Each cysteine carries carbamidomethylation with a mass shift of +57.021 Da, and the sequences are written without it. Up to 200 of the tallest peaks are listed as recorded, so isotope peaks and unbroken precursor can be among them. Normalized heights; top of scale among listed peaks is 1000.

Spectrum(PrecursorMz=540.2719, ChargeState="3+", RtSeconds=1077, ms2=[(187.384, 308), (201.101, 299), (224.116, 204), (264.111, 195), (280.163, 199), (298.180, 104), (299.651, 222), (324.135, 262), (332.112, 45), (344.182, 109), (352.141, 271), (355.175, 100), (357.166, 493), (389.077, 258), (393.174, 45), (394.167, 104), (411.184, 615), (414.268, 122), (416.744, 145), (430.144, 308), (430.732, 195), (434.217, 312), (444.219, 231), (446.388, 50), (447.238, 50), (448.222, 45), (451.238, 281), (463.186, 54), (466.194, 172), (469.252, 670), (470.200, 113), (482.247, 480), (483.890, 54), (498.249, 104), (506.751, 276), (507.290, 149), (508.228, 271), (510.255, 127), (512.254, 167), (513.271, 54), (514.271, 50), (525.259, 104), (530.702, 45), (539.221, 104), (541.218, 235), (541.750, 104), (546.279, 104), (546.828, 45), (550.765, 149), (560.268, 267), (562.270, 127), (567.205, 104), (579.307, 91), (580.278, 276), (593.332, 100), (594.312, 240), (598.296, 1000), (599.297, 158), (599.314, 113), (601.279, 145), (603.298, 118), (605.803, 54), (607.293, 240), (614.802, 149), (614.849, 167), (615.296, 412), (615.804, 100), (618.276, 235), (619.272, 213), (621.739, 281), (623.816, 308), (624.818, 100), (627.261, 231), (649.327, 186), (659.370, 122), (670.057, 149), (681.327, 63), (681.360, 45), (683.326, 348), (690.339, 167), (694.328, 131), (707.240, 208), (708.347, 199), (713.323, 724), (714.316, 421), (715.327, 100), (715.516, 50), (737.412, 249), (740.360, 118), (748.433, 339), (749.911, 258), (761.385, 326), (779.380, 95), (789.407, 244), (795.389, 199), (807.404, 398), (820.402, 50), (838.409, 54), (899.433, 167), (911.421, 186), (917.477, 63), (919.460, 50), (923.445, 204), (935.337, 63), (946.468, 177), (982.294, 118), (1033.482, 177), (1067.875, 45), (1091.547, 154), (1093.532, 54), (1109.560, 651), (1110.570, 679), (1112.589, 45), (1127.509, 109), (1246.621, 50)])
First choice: VSWHPLSVDEGQHK
Chance of being right: 99%
Chemical formula: C72H107N21O22 | Monoisotopic mass: 1617.7900 Da | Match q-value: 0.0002
Marked peaks:
299.651  y5^2
355.175  b3-H2O
357.166  y6^2
469.252  y4
498.249  y9-NH3^2
506.751  y9^2
508.228  int(SWHP)
510.255  b4
546.279  y10-H2O^2
579.307  a5
580.278  y5-H2O
598.296  y5
599.297  y5+i
607.293  b5
614.802  y11-H2O^2
615.296  y11-NH3^2
615.804  y11-NH3^2+i
623.816  y11^2
708.347  y12-NH3^2
713.323  y6
789.407  b7-H2O
807.404  b7
899.433  y8
1091.547  y10-H2O
1109.560  y10
1110.570  y10+i
1246.621  y11

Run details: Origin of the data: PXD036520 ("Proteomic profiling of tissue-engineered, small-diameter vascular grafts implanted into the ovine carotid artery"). Sample organism: Ovis aries. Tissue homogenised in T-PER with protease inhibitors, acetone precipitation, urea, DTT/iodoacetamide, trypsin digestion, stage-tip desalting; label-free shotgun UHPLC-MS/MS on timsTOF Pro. Proteolysis: trypsin. Note that the instrument was timsTOF Pro.